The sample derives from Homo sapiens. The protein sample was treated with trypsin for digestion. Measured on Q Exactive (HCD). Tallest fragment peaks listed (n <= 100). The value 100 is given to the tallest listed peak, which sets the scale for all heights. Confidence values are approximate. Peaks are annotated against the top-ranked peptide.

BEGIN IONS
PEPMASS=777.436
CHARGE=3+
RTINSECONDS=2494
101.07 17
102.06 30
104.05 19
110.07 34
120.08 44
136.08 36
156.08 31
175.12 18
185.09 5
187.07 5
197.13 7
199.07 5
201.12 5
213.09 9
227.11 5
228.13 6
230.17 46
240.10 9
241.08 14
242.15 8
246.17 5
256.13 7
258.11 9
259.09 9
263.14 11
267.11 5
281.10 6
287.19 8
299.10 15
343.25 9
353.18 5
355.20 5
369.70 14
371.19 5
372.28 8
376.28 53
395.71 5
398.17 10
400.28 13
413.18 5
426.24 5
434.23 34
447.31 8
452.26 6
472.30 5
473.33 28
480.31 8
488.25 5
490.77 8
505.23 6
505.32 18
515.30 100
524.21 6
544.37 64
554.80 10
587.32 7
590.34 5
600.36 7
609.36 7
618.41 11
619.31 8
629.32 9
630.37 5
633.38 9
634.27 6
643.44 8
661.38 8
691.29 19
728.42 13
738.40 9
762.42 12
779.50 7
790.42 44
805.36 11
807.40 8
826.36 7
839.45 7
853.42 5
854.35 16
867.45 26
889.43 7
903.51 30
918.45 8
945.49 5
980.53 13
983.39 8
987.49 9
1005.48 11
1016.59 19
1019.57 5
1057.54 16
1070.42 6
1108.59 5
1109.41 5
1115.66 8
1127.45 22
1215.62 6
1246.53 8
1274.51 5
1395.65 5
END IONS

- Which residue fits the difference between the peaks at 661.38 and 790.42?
  Gap: 129.04 | Match: glutamate (E) | Residue mass: 129.04

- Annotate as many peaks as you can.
  y1 +K(+229.16) 376.28; y2 +A 447.31; y3 +P 544.37; y4 +V 643.44; b4 590.34; b5 +A 661.38; b6 +E 790.42; b7 +L 903.51; b8 +L 1016.59; b9 +V 1115.66; a5 633.38; a6 762.42; immonium Q 101.07; immonium E 102.06; whole tag 230.17

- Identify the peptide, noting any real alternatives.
  * (+229.16)-ATSTAELLVQGEEEVPAK(+229.16): very strong, 99%

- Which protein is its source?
  Titin (TTN, Q8WZ42), residues 185 to 202.

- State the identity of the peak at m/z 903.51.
  m/z 903.51 is assigned as b7, that is, the first 7 residues (ATSTAEL), charge 1+.

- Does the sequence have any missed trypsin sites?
  No, none.

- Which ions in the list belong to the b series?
  b4, b5, b6, b7, b8 and b9.